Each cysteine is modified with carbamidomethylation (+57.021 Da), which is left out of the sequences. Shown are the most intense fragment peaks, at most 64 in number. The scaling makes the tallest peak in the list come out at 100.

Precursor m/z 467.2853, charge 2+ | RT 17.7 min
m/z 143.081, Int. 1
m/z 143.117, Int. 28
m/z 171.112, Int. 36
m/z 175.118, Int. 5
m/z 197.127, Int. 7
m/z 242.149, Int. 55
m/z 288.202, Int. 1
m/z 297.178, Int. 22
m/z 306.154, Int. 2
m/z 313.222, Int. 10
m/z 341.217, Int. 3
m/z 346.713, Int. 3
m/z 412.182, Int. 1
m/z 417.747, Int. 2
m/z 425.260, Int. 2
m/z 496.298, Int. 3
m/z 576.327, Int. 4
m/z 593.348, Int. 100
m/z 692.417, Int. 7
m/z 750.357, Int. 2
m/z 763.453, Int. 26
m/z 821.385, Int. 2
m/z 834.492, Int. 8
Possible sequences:
1) VAAVPAHIR	0.99
Modified residues: none
Formula: C42H72N14O10
Protein: Large ribosomal subunit protein eL8 (rpl-7A, Q966C6)
Residues: 11-19
Measured neutral mass: 932.556 Da
Order taken from the database: none
What each peak is:
m/z 143.081, Int. 1 (AA internal)
m/z 143.117, Int. 28 (a2)
m/z 171.112, Int. 36 (b2)
m/z 175.118, Int. 5 (y1)
m/z 197.127, Int. 7 (VP internal)
m/z 242.149, Int. 55 (b3)
m/z 288.202, Int. 1 (y2)
m/z 297.178, Int. 22 (y5++)
m/z 306.154, Int. 2 (PAH internal)
m/z 313.222, Int. 10 (a4)
m/z 341.217, Int. 3 (b4)
m/z 346.713, Int. 3 (y6++)
m/z 412.182, Int. 1 (unknown)
m/z 417.747, Int. 2 (y8++)
m/z 425.260, Int. 2 (y3)
m/z 496.298, Int. 3 (y4)
m/z 576.327, Int. 4 (y5-NH3)
m/z 593.348, Int. 100 (y5)
m/z 692.417, Int. 7 (y6)
m/z 750.357, Int. 2 (unknown)
m/z 763.453, Int. 26 (y7)
m/z 821.385, Int. 2 (unknown)
m/z 834.492, Int. 8 (y8)

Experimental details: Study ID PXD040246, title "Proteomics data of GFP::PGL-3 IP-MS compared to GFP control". Sample: Caenorhabditis elegans. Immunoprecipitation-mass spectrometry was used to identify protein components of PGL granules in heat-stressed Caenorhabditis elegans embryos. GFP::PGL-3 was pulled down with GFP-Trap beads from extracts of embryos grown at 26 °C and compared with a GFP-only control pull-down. Conditions of this sample: material: embryos; treatment: heat stress (26 °C); extract: GFP-Trap immunoprecipitation. Proteolysis: trypsin. Which instrument and fragmentation? Orbitrap Exploris 480 and HCD.